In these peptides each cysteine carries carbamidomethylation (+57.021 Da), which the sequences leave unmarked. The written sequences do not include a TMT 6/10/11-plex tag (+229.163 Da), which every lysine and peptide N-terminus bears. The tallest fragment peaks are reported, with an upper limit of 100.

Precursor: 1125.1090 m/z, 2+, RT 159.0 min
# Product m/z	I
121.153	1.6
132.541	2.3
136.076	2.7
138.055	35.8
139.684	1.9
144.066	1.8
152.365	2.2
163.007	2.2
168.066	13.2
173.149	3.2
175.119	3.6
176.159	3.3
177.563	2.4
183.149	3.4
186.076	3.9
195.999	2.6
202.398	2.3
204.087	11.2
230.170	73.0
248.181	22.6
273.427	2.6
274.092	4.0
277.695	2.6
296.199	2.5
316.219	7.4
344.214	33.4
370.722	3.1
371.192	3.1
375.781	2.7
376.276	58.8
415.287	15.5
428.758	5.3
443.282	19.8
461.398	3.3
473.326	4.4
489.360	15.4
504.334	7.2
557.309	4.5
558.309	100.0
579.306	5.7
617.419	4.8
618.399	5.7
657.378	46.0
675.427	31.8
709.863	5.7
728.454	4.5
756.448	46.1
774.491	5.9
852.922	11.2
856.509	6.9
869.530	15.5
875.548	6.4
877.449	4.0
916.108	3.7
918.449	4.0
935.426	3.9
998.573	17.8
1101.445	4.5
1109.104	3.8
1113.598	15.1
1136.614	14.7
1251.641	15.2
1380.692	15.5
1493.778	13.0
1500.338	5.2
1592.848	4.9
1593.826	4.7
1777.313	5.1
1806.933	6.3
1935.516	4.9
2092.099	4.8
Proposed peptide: NVDVVLEDTCTVGEIK (0.99)
Modifications: only the fixed ones; Elemental formula: C91[13C]8H167N21[15N]2O33S; Theoretical neutral mass: 2248.2026 Da; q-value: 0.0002; Protein match: FAS-associated factor 1 (FAF1, Q9UNN5); Residues: 111-126; Taxon: Homo sapiens; Observed mass: 2248.203 Da
Ions assigned:
230.170  whole tag
316.219  a1
344.214  b1
376.276  y1
415.287  a2
443.282  b2
489.360  y2
558.309  b3
618.399  y3
657.378  b4
675.427  y4
728.454  a5
756.448  b5
774.491  y5
869.530  b6
875.548  y6
998.573  b7
1113.598  b8
1136.614  y8
1251.641  y9
1380.692  y10
1493.778  y11
1592.848  y12
1806.933  y14

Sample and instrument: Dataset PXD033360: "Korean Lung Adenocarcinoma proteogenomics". The sample under study is from Homo sapiens. Sample conditions: material: lung tissue; clinical group: never-smoker lung adenocarcinoma without EGFR or ALK alteration; extract: tryptic peptides, high-pH reversed-phase fraction, global proteome; fraction: 24. Proteins were proteolysed with trypsin. How were the spectra acquired? On Q Exactive, using HCD.